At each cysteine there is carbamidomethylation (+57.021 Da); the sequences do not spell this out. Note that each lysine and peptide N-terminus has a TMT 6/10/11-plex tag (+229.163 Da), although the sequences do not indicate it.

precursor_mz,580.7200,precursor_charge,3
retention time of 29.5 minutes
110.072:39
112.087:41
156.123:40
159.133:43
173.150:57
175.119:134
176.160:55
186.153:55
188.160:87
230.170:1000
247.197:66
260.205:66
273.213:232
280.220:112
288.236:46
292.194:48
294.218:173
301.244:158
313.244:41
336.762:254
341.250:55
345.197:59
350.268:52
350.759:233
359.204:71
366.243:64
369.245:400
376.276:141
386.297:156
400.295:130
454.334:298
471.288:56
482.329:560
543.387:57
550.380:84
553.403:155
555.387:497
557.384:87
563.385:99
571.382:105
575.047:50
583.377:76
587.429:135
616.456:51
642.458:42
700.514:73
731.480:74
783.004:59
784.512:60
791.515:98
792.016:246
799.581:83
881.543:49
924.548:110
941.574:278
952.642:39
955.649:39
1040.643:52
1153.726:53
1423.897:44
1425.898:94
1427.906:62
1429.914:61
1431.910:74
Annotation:
* 112.087 = immonium R-NH3
* 175.119 = y1
* 230.170 = tag ion
* 294.218 = b1(2+)
* 350.759 = b2(2+)
* 359.204 = y3
* 400.295 = b3(2+)
* 471.288 = y6(2+)
* 575.047 = parent-NH3(3+)
* 583.377 = internal PQK
* 587.429 = b1
* 700.514 = b2
* 799.581 = b3
* 924.548 = y6-NH3
* 941.574 = y6
* 1040.643 = y7
* 1153.726 = y8
Plausible peptides:
1. KIVPQKPSR (prob. 99%)
Chemical formula: C71[13C]12H145N18[15N]3O18 | Explained intensity: 34% | Bonds covered: 5 of 8 | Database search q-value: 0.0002 | Source protein: Titin (Ttn, A2ASS6) | Protein positions: 10098-10106 | Observed mass: 1739.138 Da | Order not fixed by the main ion series: P4-K6, P7-S8

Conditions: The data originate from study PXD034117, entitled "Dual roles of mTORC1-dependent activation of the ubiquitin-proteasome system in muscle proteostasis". Sampled organism(s): Mus musculus. Sample conditions: material: skeletal muscle. Proteolytic enzyme: trypsin. Instrument | Q Exactive HF.